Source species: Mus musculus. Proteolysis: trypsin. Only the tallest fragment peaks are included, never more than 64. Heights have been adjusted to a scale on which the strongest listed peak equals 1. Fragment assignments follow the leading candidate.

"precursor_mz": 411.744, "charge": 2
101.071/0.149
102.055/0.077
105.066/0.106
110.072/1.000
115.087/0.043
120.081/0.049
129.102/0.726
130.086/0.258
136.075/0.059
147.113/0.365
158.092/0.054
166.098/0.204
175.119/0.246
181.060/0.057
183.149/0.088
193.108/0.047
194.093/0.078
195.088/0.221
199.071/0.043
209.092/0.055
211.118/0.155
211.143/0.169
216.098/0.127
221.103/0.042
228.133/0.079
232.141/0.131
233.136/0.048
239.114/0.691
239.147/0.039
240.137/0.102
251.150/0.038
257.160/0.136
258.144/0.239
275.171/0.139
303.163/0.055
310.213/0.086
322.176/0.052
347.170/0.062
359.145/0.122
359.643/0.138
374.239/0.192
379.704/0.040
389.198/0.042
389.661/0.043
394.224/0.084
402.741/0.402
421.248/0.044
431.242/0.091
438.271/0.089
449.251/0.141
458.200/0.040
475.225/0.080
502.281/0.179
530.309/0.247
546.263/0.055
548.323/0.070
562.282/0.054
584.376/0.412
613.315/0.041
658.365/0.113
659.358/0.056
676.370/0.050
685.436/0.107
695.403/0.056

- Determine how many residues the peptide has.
  Number of residues: 7.

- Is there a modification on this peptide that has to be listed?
  No, none.

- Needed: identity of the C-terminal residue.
  It is lysine (K).

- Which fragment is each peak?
  101.071 (immonium Q); 110.072 (immonium H); 129.102 (y1-H2O); 130.086 (y1-NH3); 147.113 (y1); 183.149 (internal-PI-CO); 211.118 (a2); 211.143 (internal-PI); 221.103 (b2-H2O); 228.133 (internal-VQ); 239.114 (b2); 257.160 (y2-H2O); 258.144 (y2-NH3); 275.171 (y2); 310.213 (internal-PIV); 374.239 (y3); 402.741 (precursor-H2O++); 431.242 (b4-H2O); 438.271 (internal-PIVQ); 449.251 (b4); 530.309 (b5-H2O); 548.323 (b5); 584.376 (y5); 658.365 (b6-H2O)

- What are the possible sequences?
  1) HTPIVQK | near certain, 99%

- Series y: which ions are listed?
  y1, y2, y3 and y5.

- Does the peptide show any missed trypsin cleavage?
  None were missed.